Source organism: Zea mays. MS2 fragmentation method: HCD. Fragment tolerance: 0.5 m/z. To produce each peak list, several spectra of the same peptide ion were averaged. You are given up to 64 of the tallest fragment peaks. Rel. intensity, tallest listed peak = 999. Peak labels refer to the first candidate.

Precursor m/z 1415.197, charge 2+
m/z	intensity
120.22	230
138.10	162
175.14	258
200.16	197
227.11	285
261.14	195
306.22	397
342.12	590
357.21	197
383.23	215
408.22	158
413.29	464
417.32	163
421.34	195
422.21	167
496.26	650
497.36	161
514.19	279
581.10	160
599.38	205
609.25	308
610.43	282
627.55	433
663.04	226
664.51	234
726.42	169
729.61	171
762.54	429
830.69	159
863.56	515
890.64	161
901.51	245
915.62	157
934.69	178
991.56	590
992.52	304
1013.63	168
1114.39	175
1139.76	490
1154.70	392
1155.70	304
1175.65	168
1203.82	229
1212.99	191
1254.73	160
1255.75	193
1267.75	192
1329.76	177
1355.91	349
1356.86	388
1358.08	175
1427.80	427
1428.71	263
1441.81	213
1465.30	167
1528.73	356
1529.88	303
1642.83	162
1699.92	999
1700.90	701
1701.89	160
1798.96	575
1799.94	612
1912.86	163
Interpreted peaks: 175.14 (y1 +R) | 421.34 (y3 +FV) | 762.54 (y7) | 863.56 (y8 +T) | 934.69 (y9 +A) | 991.56 (y10 +G) | 1154.70 (y11 +Y) | 1267.75 (y12 +L) | 1427.80 (y13 +C[Carbamidomethyl]) | 1528.73 (y14 +T) | 1642.83 (y15 +N) | 1699.92 (y16 +G) | 1798.96 (y17 +V) | 306.22 (b3 +TGF) | 1355.91 (y26-H2O++) | 901.51 (b9-NH3) | 1013.63 (b10-H2O) | 120.22 (F immonium) | 992.52 (y10 isotope) | 1155.70 (y11 isotope) | 1428.71 (y13 isotope) | 1529.88 (y14 isotope) | 1700.90 (y16 isotope) | 1799.94 (y17 isotope)
Best candidate: TGFVPEDATIVGNTC[Carbamidomethyl]LYGATGGQVFVR
Assignment confidence: very high
Could also be: none
Monoisotopic mass: 2828.3803 Da
Order not shown by the fragments: T1-F3, V4-I10, G21-V24, F25-V26